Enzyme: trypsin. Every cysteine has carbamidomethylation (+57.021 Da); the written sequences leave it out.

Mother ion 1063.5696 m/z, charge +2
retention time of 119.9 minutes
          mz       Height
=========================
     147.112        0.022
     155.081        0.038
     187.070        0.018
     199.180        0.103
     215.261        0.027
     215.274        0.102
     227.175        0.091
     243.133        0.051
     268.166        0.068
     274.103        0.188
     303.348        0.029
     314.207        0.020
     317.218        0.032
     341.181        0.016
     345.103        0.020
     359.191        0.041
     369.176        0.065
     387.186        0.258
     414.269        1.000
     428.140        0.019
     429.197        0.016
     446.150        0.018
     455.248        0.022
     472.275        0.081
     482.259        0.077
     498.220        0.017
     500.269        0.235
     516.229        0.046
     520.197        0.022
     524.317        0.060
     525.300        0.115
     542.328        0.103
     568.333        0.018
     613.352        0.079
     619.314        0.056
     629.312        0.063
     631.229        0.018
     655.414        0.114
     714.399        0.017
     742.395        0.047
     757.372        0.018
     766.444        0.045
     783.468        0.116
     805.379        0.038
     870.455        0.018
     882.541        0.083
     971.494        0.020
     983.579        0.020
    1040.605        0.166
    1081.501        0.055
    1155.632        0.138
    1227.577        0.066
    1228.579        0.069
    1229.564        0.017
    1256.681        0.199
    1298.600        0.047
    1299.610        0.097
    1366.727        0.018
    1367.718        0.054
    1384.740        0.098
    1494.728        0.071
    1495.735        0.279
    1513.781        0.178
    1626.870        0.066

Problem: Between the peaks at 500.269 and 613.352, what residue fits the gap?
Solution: Gap of 113.083 observed, consistent with residue mass 113.084 for leucine or isoleucine (L/I).

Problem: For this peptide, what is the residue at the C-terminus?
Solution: Lysine, symbol K.

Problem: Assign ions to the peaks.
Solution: [(147.112, "y1"), (155.081, "internal-PG"), (187.070, "internal-GE"), (199.180, "a2"), (227.175, "b2"), (243.133, "internal-EI"), (268.166, "internal-PGL"), (274.103, "internal-SGE"), (314.207, "b3"), (317.218, "y3"), (387.186, "internal-LSGE"), (414.269, "y4"), (429.197, "internal-GEIE"), (472.275, "a5"), (482.259, "b5-18"), (500.269, "b5"), (525.300, "y5-17"), (542.328, "y5"), (613.352, "b6"), (655.414, "y6"), (714.399, "a7"), (742.395, "b7"), (766.444, "y7-17"), (783.468, "y7"), (870.455, "b8"), (882.541, "y8"), (971.494, "b9"), (983.579, "y9"), (1040.605, "y10"), (1155.632, "y11"), (1227.577, "b12-17"), (1228.579, "b12-17 M+1"), (1256.681, "y12"), (1366.727, "y13-18"), (1367.718, "y13-17"), (1384.740, "y13"), (1513.781, "y14"), (1626.870, "y15")]

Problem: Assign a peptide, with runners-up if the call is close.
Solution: ILSGEIEQTDGTVQLQPGLK
Estimated confidence: secure, 99%

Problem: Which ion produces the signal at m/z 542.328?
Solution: m/z 542.328 corresponds to y5, i.e. the last 5 residues (QPGLK), charge 1+.

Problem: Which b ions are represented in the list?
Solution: b2, b3, b5, b6, b7, b8 and b9.